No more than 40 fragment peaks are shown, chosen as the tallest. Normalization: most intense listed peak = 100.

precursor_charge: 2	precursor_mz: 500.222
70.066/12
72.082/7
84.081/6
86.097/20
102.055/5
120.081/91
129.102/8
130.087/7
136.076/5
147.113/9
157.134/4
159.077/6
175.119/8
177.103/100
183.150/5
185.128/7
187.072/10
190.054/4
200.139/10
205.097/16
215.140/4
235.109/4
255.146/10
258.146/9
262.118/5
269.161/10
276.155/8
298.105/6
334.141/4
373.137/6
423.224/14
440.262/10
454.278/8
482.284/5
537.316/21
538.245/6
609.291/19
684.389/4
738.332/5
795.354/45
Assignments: 84.081 is immonium K-NH3, 102.055 is immonium E, 120.081 is immonium F, 129.102 is y1-H2O, 130.087 is y1-NH3, 147.113 is y1, 159.077 is int GE-CO, 177.103 is a2, 187.072 is int GE, 205.097 is b2, 258.146 is y2-H2O, 262.118 is b3, 276.155 is y2, 334.141 is int FGE, 373.137 is int GEAD, 423.224 is y3, 538.245 is y4, 609.291 is y5, 738.332 is y6, 795.354 is y7
Match: GFGEADFEK 0.99
Mods: none
Molecular formula: C45H62N10O16
Calculated monoisotopic mass: 998.4345 Da
Share of listed intensity explained: 70%
Bond coverage: 7 of 8
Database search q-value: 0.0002
From protein: Serine hydroxymethyltransferase (SMACR_03713, A0A8S9A4H1)
Residues: 484-492
Observed mass: 998.429 Da
Residues whose order the peaks leave open: G1-F2

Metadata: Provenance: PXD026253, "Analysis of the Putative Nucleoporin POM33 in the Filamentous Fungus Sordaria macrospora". Organism: Sordaria macrospora. Experimental condition: material: mycelium; medium: biomalt maize medium (BMM), liquid; time: 3 days growth; extract: anti-TagRFP-T pulldown, in-gel tryptic digest. Digestion of the proteins employed trypsin. Spectra from Q Exactive HF. Multiply charged fragments may be listed at their singly charged m/z, since the data were charge-deconvoluted.